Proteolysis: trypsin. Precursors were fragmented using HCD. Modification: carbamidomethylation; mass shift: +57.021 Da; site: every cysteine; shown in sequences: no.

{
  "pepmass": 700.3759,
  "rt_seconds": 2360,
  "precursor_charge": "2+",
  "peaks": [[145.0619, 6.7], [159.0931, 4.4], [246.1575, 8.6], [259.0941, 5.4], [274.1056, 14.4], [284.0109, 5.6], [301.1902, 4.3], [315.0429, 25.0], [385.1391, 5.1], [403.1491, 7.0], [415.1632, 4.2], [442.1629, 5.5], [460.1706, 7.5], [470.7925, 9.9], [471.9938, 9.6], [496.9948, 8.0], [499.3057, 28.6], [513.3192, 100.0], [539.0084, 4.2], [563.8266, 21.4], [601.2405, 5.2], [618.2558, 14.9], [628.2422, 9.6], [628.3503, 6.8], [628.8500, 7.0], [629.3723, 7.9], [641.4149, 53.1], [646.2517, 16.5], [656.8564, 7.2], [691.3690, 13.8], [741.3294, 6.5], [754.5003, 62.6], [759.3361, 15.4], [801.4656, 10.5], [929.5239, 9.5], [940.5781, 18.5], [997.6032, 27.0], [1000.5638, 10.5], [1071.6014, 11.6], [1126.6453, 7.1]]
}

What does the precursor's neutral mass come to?
1398.737 Da, i.e. (m/z − 1.00728) × 2.

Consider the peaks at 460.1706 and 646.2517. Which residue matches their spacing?
Gap: 186.0811 | Match: tryptophan (W) | Residue mass: 186.0793

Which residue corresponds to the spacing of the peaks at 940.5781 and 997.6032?
With a residue mass of 57.0215, glycine (G) matches the gap of 57.0251.

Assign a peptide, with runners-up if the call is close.
SGEEGWLKPAVAR
ID confidence: 99%

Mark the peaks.
y5 = 513.3192, y7 = 754.5003, y6 = 641.4149, y9++ = 499.3057, y9 = 997.6032, y10++ = 563.8266, y8 = 940.5781, b6 = 646.2517, b7 = 759.3361, a6 = 618.2558, b3 = 274.1056, parent-H2O++ = 691.3690, y8++ = 470.7925, b6-H2O = 628.2422, y2 = 246.1575, b5 = 460.1706, y12++ = 656.8564, y10 = 1126.6453, b4 = 403.1491, y11++ iso1 = 628.8500, y11++ = 628.3503, b2 = 145.0619, b7-H2O = 741.3294, b5-H2O = 442.1629, int EE = 259.0941, b4-H2O = 385.1391, W immonium = 159.0931

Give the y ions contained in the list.
y2, y5, y6, y7, y8, y9, y10, y11 and y12.

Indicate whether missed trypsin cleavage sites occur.
The peptide contains none.